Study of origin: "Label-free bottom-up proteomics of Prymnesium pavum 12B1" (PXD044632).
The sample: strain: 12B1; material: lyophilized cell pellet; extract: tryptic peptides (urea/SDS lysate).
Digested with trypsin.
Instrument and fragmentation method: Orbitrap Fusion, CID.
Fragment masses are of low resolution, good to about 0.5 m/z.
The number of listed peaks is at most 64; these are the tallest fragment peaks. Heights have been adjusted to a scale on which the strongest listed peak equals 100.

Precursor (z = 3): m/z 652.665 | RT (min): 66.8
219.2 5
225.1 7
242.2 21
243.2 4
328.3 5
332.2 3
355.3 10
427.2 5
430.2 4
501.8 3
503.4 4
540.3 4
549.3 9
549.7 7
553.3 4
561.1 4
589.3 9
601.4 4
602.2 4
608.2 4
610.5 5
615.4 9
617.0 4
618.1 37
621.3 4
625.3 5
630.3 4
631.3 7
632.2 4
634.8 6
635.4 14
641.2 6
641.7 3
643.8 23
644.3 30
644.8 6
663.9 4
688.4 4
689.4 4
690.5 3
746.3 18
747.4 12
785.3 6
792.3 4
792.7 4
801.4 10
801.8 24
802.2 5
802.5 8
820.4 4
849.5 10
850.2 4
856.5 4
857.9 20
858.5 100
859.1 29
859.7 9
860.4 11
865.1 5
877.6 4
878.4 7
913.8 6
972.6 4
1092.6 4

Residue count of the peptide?
A total of 17 residues.

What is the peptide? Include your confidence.
LQLGKPEESDLDQDQLK
ID confidence: 0.99

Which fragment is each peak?
225.1 = b_2-NH3 | 242.2 = b_2 | 355.3 = b_3 | 503.4 = y_4 | 540.3 = b_5 | 549.3 = b_10++ | 615.4 = y_16+++ | 631.3 = y_5 | 746.3 = y_6 | 801.8 = y_14++ | 857.9 = y_15++

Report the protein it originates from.
C2 domain-containing protein (AB1Y20_008771, A0AB34IU58), residues 820 to 836.

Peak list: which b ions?
b2, b3, b5 and b10.

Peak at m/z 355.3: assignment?
m/z 355.3 corresponds to b_3, i.e. the first 3 residues (LQL), charge 1+.

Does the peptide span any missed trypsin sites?
None present.